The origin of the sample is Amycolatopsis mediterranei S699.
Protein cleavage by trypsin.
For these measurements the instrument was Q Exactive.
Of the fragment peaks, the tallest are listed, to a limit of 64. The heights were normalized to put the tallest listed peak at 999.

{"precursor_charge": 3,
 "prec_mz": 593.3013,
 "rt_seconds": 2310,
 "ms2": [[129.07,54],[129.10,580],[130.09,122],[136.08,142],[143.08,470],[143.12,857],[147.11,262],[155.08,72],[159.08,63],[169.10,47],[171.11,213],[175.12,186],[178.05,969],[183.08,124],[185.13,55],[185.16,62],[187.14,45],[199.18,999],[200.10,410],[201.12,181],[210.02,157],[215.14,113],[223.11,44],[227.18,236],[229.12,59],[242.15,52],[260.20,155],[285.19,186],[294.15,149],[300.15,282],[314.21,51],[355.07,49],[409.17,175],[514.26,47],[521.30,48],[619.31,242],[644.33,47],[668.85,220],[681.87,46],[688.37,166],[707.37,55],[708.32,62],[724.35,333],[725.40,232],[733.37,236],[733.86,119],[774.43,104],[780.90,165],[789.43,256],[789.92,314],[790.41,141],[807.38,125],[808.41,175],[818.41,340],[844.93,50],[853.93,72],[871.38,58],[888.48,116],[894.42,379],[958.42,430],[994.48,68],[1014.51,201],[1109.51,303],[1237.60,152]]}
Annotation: y1 +K (147.11) | y2 +L (260.20) | y4 +NF (521.30) | y6 +DA (707.37) | y7 +T (808.41) | y8 +E(+57.02) (994.48) | y9 +D (1109.51) | y10 +K (1237.60) | y10++ (619.31) | y11++ +V (668.85) | y12++ +E (733.37) | y14++ +GI (818.41) | y15++ +A (853.93) | b2 +AA (143.08) | b3 +G (200.10) | y1-H2O (129.10) | y1-NH3 (130.09) | y7-H2O (790.41) | y12-H2O++ (724.35) | y13-H2O++ (780.90) | y15-H2O++ (844.93) | int AGI (242.15) | int GIE (300.15)
Call: AAGIEVKDE(+57.02)TDANFLK
Conf.: 80%
Alternatives: AAGIEVKD(+57.02)ETDANFLK 5%
Protein match: Dipeptide/oligopeptide ABC transporter periplasmic protein (RAM_41245, A0A9R0P5V1) | Protein positions: 461-476 | Precursor neutral mass: 1776.882 Da